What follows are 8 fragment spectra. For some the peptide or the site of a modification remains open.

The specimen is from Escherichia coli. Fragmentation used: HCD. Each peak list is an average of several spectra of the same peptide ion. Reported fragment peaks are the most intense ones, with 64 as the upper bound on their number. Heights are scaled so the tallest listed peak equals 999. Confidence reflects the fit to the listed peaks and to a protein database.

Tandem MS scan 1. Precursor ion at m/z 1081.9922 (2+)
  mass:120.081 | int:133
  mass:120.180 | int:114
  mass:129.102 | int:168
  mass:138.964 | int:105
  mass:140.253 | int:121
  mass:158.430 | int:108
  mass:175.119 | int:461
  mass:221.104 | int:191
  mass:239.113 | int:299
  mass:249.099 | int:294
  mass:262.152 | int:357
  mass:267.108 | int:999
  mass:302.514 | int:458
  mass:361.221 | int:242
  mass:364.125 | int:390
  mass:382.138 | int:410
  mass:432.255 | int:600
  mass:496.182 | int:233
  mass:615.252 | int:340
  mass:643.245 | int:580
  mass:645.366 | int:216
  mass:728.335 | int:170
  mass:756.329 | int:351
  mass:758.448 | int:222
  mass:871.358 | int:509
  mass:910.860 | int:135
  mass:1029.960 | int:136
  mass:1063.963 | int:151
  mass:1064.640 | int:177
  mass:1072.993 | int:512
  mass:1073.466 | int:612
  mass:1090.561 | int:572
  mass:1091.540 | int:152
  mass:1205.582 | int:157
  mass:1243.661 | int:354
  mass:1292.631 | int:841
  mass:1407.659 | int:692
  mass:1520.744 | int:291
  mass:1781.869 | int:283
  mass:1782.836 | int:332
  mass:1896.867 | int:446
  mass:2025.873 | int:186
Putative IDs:
1. HEDGGFIDSDNSMLNVAVSR | 0.99
Mods: none
Assigned peaks: 120.08 -> imm(F), 175.12 -> y1, 239.11 -> a2, 249.10 -> b2-H2O, 262.15 -> y2, 267.11 -> b2, 361.22 -> y3, 364.13 -> b3-H2O, 382.14 -> b3, 432.26 -> y4, 496.18 -> b5, 615.25 -> a6, 643.25 -> b6, 645.37 -> y6, 728.34 -> a7, 756.33 -> b7, 758.45 -> y7, 871.36 -> b8, 1072.99 -> precursor-H2O++, 1073.47 -> precursor-NH3++, 1090.56 -> y10, 1205.58 -> y11, 1292.63 -> y12, 1407.66 -> y13, 1520.74 -> y14, 1781.87 -> y17, 1896.87 -> y18, 2025.87 -> y19

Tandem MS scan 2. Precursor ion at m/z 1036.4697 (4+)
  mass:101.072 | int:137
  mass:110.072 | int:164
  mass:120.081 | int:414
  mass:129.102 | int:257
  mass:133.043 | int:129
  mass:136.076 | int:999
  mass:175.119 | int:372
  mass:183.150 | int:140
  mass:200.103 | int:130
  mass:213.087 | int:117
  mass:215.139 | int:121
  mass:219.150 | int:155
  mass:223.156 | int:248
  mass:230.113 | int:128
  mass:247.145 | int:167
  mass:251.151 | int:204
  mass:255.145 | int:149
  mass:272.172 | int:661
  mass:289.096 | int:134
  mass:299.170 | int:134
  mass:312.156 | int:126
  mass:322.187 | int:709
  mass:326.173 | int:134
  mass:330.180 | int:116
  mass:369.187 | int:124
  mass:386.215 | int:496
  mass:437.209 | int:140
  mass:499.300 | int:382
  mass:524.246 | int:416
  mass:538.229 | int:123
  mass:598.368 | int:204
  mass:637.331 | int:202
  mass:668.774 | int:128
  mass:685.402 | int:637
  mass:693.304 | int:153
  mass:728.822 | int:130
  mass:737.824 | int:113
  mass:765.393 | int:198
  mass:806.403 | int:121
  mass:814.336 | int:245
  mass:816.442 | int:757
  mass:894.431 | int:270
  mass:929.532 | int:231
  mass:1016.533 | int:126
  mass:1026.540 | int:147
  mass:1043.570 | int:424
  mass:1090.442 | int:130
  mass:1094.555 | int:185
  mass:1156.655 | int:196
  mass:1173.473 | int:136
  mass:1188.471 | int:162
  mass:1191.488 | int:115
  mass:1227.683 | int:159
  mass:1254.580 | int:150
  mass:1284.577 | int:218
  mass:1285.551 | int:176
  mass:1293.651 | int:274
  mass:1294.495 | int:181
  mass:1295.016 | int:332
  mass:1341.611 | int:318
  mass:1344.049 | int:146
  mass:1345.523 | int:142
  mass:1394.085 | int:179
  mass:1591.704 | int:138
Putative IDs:
1. HIDGDFEFETYYSLSC(cam)HN(deam)C(cam)PDVVQ(deam)ALNLMSVLNPR | 0.90
2. HIDGDFEFETYYSLSC(cam)HN(deam)C(cam)PDVVQALN(deam)LMSVLNPR | 0.05
Mods: carbamidomethylation on C16, deamidation on N18, carbamidomethylation on C19 and deamidation on Q24
Assigned peaks under the best match: 110.07 -> imm(H), 120.08 -> imm(F), 133.04 -> imm(C(cam)), 136.08 -> imm(Y), 175.12 -> y1, 213.09 -> int. PD, 223.16 -> a2, 251.15 -> b2, 255.15 -> y2-NH3, 272.17 -> y2, 299.17 -> int. ALN, 312.16 -> int. PDV, 369.19 -> y3-NH3, 386.22 -> y3, 499.30 -> y4, 538.23 -> b5, 598.37 -> y5, 668.77 -> b11-H2O++, 685.40 -> y6, 814.34 -> b7, 816.44 -> y7, 929.53 -> y8, 1026.54 -> y9-NH3, 1043.57 -> y9, 1090.44 -> b9, 1156.66 -> y10, 1173.47 -> b10-H2O, 1191.49 -> b10, 1227.68 -> y11, 1295.02 -> b21++, 1394.09 -> b23++

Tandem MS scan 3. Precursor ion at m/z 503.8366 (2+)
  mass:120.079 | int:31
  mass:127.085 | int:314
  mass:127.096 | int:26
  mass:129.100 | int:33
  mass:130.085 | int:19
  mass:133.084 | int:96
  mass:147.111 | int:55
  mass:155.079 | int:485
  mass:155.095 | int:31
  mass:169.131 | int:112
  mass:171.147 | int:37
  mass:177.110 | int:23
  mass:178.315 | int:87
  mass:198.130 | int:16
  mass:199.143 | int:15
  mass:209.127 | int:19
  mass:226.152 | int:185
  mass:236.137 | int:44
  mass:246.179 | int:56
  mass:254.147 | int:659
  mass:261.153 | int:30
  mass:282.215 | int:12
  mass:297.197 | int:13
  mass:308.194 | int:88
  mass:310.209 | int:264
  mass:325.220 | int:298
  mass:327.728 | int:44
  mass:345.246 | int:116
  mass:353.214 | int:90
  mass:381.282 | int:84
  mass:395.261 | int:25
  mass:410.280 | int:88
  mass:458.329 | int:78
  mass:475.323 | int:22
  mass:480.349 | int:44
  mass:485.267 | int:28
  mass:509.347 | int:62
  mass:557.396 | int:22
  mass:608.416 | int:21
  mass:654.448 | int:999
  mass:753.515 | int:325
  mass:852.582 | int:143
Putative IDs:
1. GPVVPVIVVK | 0.99
Mods: none
Assigned peaks: 127.09 -> a2, 129.10 -> y1-H2O, 130.09 -> y1-NH3, 147.11 -> y1, 155.08 -> b2, 171.15 -> int. VV-CO, 199.14 -> int. VV, 226.15 -> a3, 236.14 -> b3-H2O, 246.18 -> y2, 254.15 -> b3, 310.21 -> int. PVI, 325.22 -> a4, 327.73 -> y6++, 345.25 -> y3, 353.21 -> b4, 395.26 -> int. VVPV, 458.33 -> y4, 475.32 -> y9++, 557.40 -> y5, 654.45 -> y6, 753.52 -> y7, 852.58 -> y8

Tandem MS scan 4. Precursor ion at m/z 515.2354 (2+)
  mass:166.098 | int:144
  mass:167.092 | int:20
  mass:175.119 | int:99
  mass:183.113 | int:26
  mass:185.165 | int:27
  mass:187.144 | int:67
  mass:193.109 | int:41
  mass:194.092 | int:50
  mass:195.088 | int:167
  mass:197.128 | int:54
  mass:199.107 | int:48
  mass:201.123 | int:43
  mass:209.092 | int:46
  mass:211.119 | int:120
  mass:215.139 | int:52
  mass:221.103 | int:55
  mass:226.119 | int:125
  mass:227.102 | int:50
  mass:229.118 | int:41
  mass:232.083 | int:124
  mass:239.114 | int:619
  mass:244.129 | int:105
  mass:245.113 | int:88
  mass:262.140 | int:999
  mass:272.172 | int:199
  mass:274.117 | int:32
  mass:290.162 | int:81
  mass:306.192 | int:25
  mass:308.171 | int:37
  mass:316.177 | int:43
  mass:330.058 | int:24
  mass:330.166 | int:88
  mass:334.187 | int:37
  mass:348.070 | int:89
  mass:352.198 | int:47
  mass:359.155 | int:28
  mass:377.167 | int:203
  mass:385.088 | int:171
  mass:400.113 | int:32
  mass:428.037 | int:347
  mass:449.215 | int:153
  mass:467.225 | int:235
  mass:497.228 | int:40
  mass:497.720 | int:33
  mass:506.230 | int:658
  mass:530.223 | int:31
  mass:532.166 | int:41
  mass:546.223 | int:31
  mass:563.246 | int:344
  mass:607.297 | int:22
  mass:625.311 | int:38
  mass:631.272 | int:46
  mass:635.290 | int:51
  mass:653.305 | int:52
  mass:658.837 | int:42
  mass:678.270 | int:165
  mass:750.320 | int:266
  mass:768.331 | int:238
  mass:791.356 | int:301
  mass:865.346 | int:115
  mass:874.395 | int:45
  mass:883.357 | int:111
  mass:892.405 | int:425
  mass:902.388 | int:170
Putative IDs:
1. HTLDWDDK | 0.99
Mods: none
Assigned peaks: 187.14 -> int. TL-CO, 197.13 -> int. TL-H2O, 201.12 -> int. LD-CO, 211.12 -> a2, 215.14 -> int. TL, 221.10 -> b2-H2O, 229.12 -> int. LD, 239.11 -> b2, 244.13 -> y2-H2O, 245.11 -> y2-NH3, 262.14 -> y2, 330.17 -> int. TLD, 334.19 -> b3-H2O, 352.20 -> b3, 359.16 -> y3-H2O, 377.17 -> y3, 449.22 -> b4-H2O, 467.23 -> b4, 506.23 -> precursor-H2O++, 530.22 -> int. LDWD, 532.17 -> int. DWDD, 546.22 -> y4-NH3, 563.25 -> y4, 625.31 -> a5, 635.29 -> b5-H2O, 653.31 -> b5, 678.27 -> y5, 750.32 -> b6-H2O, 768.33 -> b6, 791.36 -> y6, 865.35 -> b7-H2O, 874.40 -> y7-H2O, 883.36 -> b7, 892.41 -> y7

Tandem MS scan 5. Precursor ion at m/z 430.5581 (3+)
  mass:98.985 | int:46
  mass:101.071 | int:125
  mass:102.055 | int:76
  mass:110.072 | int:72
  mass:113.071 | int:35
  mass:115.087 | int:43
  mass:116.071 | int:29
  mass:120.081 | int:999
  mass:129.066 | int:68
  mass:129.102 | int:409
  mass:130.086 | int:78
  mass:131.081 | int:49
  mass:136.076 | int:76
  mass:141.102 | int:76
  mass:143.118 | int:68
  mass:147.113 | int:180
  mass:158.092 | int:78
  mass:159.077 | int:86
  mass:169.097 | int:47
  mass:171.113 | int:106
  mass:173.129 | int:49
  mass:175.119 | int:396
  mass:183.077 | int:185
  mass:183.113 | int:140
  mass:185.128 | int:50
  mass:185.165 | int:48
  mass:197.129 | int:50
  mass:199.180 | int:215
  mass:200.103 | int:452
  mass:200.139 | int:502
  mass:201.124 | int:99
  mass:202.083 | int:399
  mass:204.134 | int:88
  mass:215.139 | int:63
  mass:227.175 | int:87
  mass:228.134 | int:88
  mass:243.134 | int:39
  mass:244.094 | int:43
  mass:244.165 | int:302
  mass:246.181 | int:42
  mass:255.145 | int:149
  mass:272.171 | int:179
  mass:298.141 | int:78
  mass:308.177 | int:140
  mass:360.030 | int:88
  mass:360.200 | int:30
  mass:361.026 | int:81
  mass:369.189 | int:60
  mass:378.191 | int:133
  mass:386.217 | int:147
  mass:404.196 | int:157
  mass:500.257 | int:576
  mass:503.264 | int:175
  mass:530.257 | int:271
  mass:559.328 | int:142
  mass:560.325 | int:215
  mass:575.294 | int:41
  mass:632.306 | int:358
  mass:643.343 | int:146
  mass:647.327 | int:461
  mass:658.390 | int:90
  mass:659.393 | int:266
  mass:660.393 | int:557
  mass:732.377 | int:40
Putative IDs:
1. GTKDQIFNNPR | 0.99
Mods: none
Assigned peaks: 101.07 -> imm(Q), 120.08 -> imm(F), 131.08 -> a2, 158.09 -> y1-NH3, 159.08 -> b2, 175.12 -> y1, 255.15 -> y2-NH3, 272.17 -> y2, 369.19 -> y3-NH3, 386.22 -> y3, 500.26 -> y4, 503.26 -> int. QIFN, 530.26 -> b5, 643.34 -> b6, 647.33 -> y5

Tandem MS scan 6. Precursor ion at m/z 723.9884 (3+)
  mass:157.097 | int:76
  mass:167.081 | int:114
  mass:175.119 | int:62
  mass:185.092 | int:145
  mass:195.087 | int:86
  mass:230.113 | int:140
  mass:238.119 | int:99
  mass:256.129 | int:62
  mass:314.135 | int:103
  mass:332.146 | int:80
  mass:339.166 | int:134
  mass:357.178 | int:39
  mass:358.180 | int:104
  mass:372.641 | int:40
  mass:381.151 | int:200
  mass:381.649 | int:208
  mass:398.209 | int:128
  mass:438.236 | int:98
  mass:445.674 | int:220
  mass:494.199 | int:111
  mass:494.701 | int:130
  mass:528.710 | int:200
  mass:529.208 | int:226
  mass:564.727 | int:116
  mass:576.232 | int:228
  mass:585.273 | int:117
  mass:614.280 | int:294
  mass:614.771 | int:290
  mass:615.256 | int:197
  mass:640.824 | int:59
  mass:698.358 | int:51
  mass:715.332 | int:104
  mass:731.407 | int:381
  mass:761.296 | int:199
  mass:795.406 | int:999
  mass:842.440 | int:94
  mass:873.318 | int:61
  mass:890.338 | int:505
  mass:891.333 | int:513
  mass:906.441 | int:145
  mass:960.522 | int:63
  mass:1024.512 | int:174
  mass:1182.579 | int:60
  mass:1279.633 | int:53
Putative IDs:
1. HGHN(deam)EADEPSATQPLM(ox)YQK | 0.99
Mods: deamidation on N4 and oxidation on M16
Assigned peaks: 157.10 -> int. PS-CO, 167.08 -> int. PS-H2O, 185.09 -> int. PS, 195.09 -> b2, 230.11 -> int. TQ, 238.12 -> int. PSA-H2O, 256.13 -> int. PSA, 314.14 -> b3-H2O, 332.15 -> b3, 357.18 -> int. PSAT, 358.18 -> int. PLM(ox), 372.64 -> b7-H2O++, 381.65 -> b7++, 398.21 -> y6++, 438.24 -> y3, 494.70 -> b9++, 529.21 -> b10-H2O++, 564.73 -> b11-H2O++, 576.23 -> b5, 585.27 -> y4, 615.26 -> b12-H2O++, 698.36 -> y5, 731.41 -> y6-CH4SO, 795.41 -> y6, 873.32 -> b8-H2O, 891.33 -> b8, 906.44 -> y7-NH3, 960.52 -> y8-CH4SO, 1024.51 -> y8, 1182.58 -> y10, 1279.63 -> y11

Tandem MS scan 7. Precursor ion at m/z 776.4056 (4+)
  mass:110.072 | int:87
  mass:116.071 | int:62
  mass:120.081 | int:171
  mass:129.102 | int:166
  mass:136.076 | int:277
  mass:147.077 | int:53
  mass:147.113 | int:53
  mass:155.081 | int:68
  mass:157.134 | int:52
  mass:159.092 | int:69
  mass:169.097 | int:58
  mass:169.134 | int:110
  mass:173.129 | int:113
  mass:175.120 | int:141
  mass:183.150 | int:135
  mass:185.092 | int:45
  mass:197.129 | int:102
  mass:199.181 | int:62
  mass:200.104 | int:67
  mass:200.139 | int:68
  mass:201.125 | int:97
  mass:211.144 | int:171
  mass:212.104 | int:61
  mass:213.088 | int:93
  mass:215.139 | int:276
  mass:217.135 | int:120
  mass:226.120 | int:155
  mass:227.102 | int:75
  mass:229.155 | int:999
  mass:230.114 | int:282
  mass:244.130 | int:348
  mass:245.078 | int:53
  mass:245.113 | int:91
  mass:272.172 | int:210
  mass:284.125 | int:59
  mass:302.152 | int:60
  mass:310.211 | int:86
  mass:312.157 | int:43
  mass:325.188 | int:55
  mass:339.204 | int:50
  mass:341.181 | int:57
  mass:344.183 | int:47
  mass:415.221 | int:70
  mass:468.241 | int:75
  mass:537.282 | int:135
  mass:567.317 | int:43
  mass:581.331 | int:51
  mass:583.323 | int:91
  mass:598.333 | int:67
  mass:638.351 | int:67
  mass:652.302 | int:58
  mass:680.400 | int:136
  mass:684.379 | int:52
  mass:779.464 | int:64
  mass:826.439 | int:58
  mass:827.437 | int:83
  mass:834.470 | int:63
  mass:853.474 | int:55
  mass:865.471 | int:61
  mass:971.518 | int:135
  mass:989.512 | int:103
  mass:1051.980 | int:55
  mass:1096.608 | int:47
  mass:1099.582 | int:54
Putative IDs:
1. HFTVLLDEAVNGLNIRPDGIYIDGTFGR | 0.60
Assigned peaks: 110.07 -> imm(H), 120.08 -> imm(F), 136.08 -> imm(Y), 175.12 -> y1, 537.28 -> y5, 598.33 -> b5, 652.30 -> y6, 826.44 -> b7, 989.51 -> y18++

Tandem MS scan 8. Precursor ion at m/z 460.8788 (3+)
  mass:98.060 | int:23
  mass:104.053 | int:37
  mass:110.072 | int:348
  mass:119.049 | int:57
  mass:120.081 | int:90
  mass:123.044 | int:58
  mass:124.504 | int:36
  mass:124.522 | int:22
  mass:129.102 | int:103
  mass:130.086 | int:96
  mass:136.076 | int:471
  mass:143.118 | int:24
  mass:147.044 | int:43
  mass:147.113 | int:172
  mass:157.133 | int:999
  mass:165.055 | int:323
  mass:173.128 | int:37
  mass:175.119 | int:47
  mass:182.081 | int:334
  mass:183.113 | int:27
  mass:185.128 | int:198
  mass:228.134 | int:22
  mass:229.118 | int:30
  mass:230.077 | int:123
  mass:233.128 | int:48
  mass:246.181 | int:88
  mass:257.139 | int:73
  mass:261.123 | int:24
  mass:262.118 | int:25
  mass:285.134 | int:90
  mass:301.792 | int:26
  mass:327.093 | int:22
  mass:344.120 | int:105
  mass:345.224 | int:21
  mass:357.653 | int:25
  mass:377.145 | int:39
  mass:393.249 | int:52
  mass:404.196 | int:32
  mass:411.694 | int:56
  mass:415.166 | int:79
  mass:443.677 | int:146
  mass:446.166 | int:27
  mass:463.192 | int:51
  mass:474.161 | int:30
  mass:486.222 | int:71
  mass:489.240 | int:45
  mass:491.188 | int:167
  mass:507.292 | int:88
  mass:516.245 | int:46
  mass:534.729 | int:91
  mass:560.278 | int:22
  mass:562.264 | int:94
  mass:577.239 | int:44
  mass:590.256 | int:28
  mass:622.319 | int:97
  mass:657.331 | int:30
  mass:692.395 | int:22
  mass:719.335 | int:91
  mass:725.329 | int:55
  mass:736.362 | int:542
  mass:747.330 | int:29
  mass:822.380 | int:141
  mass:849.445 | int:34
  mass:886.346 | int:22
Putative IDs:
1. HFYEHDGISLY | 0.99
Mods: none
Assigned peaks: 110.07 -> imm(H), 120.08 -> imm(F), 136.08 -> imm(Y), 182.08 -> y1, 257.14 -> a2, 285.13 -> b2, 357.65 -> b5++, 415.17 -> b6++, 443.68 -> b7++, 534.73 -> b9-H2O++, 577.24 -> b4, 886.35 -> b7